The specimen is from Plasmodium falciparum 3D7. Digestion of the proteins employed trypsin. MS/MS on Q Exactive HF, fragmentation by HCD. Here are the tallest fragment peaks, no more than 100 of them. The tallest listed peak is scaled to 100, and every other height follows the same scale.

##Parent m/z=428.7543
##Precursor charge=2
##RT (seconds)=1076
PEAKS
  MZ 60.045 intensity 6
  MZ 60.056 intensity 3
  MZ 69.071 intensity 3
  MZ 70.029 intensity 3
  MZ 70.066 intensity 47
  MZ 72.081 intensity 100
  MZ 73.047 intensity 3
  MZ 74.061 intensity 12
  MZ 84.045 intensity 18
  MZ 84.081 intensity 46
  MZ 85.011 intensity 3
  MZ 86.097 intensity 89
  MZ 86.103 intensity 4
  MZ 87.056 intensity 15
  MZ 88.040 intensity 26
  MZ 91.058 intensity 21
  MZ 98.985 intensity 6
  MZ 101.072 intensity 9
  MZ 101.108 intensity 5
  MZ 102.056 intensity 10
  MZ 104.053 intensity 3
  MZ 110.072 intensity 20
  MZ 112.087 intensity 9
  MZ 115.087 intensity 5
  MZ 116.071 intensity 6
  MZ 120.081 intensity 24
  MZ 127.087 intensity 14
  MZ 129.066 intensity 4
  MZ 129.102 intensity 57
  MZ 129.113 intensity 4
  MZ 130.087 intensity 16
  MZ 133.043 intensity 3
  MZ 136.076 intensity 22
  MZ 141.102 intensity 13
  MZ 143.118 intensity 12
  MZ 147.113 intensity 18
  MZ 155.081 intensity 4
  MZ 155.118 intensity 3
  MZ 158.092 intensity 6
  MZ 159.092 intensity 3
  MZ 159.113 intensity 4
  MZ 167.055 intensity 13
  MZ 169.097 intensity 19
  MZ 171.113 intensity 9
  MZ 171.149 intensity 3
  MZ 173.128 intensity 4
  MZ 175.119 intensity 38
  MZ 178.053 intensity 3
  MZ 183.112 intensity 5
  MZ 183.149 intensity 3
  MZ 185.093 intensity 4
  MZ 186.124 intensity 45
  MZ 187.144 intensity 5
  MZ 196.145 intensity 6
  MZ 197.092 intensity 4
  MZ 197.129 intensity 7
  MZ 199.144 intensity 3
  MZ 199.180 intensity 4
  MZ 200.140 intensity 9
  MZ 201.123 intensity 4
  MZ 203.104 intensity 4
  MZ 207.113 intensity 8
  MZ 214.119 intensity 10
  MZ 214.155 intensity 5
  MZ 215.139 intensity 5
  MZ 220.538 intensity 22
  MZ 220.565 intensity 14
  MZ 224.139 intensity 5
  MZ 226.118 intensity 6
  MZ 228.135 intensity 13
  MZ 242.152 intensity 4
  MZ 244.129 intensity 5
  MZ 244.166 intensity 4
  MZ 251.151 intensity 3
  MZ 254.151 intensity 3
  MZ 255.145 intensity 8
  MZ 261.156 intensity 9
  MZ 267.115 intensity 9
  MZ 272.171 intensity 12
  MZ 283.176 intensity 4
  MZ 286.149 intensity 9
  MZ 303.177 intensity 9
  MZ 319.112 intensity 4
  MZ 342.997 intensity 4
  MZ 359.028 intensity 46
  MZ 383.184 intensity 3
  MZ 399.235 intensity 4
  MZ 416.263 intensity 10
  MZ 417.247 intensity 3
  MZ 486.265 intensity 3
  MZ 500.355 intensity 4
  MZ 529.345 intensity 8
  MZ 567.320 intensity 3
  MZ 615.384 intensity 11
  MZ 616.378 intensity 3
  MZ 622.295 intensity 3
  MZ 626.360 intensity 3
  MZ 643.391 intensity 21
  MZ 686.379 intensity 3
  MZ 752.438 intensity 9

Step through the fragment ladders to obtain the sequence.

Precursor: m/z 428.7543; charge: 2+; neutral mass: 855.494 Da.

y ions: C-terminus first, starting mass water plus a proton (19.018):
y1 175.119: +156.101 = R
y2 303.177: +128.058 = Q
y3 416.263: +113.086 = L/I
y4 529.345: +113.082 = L/I
y5 643.391: +114.046 = N
Last y ion to MH+: 213.11 = possibly G + R, or N + V

Putting the steps together: <213.11>NLLQR. This is not a full sequence. Each L may be isoleucine.

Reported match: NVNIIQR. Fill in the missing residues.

213.11: NV, 213.111 by calculation
The whole peptide comes to 855.493 Da, against 855.494 measured.

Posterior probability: 0.98
Fragment ions: 72.08 immonium V | 84.05 immonium Q-NH3 | 86.10 immonium L/I | 87.06 a1 | 101.07 immonium Q | 112.09 immonium R-NH3 | 129.11 immonium R | 158.09 y1-NH3 | 175.12 y1 | 186.12 a2 | 197.09 b2-NH3 | 214.12 b2 | 286.15 y2-NH3 | 303.18 y2 | 399.24 y3-NH3 | 416.26 y3 | 529.35 y4 | 626.36 y5-NH3 | 643.39 y5